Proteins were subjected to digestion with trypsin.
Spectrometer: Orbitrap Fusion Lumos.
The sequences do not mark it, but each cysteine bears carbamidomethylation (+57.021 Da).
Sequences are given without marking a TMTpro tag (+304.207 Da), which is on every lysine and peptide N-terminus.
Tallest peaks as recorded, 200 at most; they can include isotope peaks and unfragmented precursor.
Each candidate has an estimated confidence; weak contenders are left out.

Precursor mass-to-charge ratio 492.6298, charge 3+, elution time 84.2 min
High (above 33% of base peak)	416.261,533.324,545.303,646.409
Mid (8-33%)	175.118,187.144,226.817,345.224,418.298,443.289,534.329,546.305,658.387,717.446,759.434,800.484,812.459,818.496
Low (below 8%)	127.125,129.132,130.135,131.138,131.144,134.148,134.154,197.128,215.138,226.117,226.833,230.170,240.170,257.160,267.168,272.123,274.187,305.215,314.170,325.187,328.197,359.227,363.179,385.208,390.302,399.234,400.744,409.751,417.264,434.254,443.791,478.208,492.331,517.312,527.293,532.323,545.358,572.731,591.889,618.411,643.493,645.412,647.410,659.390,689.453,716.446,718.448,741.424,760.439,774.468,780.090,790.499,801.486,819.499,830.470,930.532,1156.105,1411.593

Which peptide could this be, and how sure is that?
1. IDIATLEAAVR, very high

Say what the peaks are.
533.32 b2, 545.30 y5, 646.41 b3, 416.26 y4, 759.43 y7, 717.45 b4, 658.39 y6, 800.48 b5-H2O, 187.14 internal TL-CO, 418.30 b1, 175.12 y1, 345.22 y3, 818.50 b5, 534.33 b2 isotope, 546.31 y5 isotope, 812.46 y8-H2O, 760.44 y7 isotope, 618.41 a3, 647.41 b3 isotope, 215.14 internal TL, 257.16 y2-NH3, 830.47 y8, 527.29 y5-H2O, 131.14 tag reporter, 718.45 b4 isotope, 131.14 tag reporter, 659.39 y6 isotope, 305.22 tag ion, 129.13 tag reporter, 127.13 tag reporter, 417.26 y4 isotope, 274.19 y2, 390.30 a1, 197.13 internal TL-H2O, 328.20 y3-NH3, 134.15 tag reporter, 819.50 b5 isotope, 801.49 b5-H2O isotope, 130.14 tag reporter, 134.15 tag reporter, 314.17 internal LEA, 272.12 internal EAA, 399.23 y4-NH3, 385.21 internal LEAA, 689.45 a4, 790.50 a5, 741.42 y7-H2O

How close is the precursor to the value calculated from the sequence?
Calculated m/z: 492.6299; error: -0.3 ppm.